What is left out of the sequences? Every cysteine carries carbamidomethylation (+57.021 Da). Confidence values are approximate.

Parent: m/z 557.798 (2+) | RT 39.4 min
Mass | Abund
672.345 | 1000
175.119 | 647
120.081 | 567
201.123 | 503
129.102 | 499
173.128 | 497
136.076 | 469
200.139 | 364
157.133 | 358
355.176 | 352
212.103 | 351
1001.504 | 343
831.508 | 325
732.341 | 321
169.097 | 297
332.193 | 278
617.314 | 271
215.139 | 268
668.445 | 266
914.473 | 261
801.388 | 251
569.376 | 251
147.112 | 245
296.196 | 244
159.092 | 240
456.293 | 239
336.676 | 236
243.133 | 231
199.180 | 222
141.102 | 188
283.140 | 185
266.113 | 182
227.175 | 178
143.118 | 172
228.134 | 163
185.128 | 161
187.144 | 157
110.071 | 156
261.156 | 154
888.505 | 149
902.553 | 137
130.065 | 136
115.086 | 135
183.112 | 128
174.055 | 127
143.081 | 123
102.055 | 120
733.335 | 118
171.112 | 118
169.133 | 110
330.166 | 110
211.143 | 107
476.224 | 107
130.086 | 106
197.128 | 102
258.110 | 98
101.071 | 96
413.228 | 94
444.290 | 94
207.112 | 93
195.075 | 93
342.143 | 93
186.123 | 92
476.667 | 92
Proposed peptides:
#1 ISIEPVWDR (0.99)
Theoretical neutral mass: 1113.5819 Da; Intensity explained: 32%; Bond coverage: 6 of 8; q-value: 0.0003; Neutral mass: 1113.581 Da; Order not fixed by the main ion series: P5-V6, W7-D8
Fragment ions: 102.055 (imm E), 159.092 (imm W), 173.128 (a2), 175.119 (y1), 183.112 (b2-H2O), 201.123 (b2), 296.196 (b3-H2O), 330.166 (int SIE), 336.676 (y5^2), 476.224 (y3), 672.345 (y5), 801.388 (y6), 914.473 (y7), 1001.504 (y8)
Apparently also in the isolation window: NPAYVLPALR [z=2] - 212.103 (b2), 283.140 (b3), 456.293 (y4), 569.376 (y5), 668.445 (y6), 831.508 (y7)

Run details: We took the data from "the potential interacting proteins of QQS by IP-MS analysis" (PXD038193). The biological source of the sample is Arabidopsis thaliana. Recorded for this sample: material: anthers; time: flower stage 12-15; genotype: QQS overexpression (35S:QQS-Flag); extract: anti-FLAG immunoprecipitation. The peptides come from proteins digested with trypsin. Setup: LTQ, HCD.